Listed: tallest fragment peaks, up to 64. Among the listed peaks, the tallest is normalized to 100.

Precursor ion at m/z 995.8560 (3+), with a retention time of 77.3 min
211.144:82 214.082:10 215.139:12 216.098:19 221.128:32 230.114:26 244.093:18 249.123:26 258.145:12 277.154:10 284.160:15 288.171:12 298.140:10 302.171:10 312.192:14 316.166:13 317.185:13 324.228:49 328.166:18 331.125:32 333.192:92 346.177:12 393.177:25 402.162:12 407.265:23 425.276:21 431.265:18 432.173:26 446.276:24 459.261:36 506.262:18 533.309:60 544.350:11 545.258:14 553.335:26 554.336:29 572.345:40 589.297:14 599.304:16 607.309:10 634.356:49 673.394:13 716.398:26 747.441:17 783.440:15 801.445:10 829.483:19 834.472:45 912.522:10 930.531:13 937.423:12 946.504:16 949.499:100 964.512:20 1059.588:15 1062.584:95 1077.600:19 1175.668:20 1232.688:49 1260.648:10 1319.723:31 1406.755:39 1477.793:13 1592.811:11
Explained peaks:
| m/z | ion |
|---|---|
| 333.19 | y2 +WK |
| 446.28 | y3 +L |
| 533.31 | y4 +S |
| 634.36 | y5 +T |
| 747.44 | y6 +L |
| 834.47 | y7 +S |
| 949.50 | y8 +D |
| 1062.58 | y9 +L |
| 1175.67 | y10 +L |
| 1232.69 | y11 +G |
| 1319.72 | y12 +S |
| 1406.76 | y13 +S |
| 1477.79 | y14 +A |
| 1592.81 | y15 +D |
| 249.12 | b2 +FT |
| 346.18 | b3 +P |
| 459.26 | b4 +L |
| 572.35 | b5 +I |
| 673.39 | b6 +T |
| 801.45 | b7 +Q |
| 964.51 | b8 +Y |
| 1077.60 | b9 +L |
| 316.17 | y2-NH3 |
| 328.17 | b3-H2O |
| 554.34 | b5-H2O |
| 783.44 | b7-H2O |
| 946.50 | b8-H2O |
| 1059.59 | b9-H2O |
| 221.13 | a2 |
| 431.27 | a4 |
| 544.35 | a5 |
| 211.14 | internal PL |
| 215.14 | internal IT |
| 216.10 | internal SQ |
| 230.11 | internal TQ |
| 244.09 | internal QD |
| 258.15 | internal SGL |
| 277.15 | internal YL |
| 284.16 | internal LTS-H2O |
| 302.17 | internal LTS |
| 312.19 | internal TPL |
| 324.23 | internal PLI |
| 331.13 | internal SQD |
| 393.18 | internal TQY |
| 402.16 | internal SQDA |
| 425.28 | internal TPLI |
| 432.17 | internal TSQD |
| 506.26 | internal ITQY |
| 553.34 | internal PLITQ |
| 716.40 | internal PLITQY |
Leading candidate: FTPLITQYLTSQDASSGLLDSLTSLWK, probability 99%
PTMs: none
Theoretical neutral mass: 2984.5383 Da
Intensity explained: 89%
Protein match: Membrane protein (VSAL_I0405, B6ELM7)
Neutral mass: 2984.546 Da
Residues whose order the peaks leave open: F1-T2, T10-Q12, W26-K27

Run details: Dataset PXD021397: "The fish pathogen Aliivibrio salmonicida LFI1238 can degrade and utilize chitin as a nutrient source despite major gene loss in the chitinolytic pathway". Organism(s): Aliivibrio salmonicida LFI1238. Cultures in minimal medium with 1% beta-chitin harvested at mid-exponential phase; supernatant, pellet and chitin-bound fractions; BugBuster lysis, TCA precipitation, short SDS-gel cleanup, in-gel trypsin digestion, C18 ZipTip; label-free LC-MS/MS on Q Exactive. Conditions of this sample: strain: LFI1238; medium: minimal medium with 1% beta-chitin as sole carbon source; time: mid-exponential phase. Digestion: trypsin. Spectra were acquired by HCD fragmentation; the instrument was Q Exactive.